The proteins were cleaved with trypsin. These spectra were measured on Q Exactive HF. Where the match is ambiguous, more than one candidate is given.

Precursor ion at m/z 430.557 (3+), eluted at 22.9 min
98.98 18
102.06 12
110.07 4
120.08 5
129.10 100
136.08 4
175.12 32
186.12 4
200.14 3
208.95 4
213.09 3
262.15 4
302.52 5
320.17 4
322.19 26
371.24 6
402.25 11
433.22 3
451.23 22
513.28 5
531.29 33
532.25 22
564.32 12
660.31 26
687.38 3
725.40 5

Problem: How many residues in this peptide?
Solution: Its length is 11 residues.

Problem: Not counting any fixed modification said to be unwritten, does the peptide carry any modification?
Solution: The answer is no.

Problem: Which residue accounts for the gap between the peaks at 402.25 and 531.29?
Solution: gap=129.04; residue=glutamate (E); residue mass=129.04

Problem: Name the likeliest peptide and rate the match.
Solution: RYPDAGVENLR [99%]

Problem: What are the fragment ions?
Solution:
imm. E	102.06
imm. Y	136.08
y1	175.12
b2	320.17
y3	402.25
y4-H2O	513.28
y4	531.29
b4	532.25
b6	660.31
y6	687.38

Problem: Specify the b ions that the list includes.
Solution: b2, b4 and b6.

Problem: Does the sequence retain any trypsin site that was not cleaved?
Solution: Missed sites: 1, after R1.

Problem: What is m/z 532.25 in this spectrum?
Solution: The peak at m/z 532.25 belongs to b4, i.e. the first 4 residues (RYPD), charge 1+.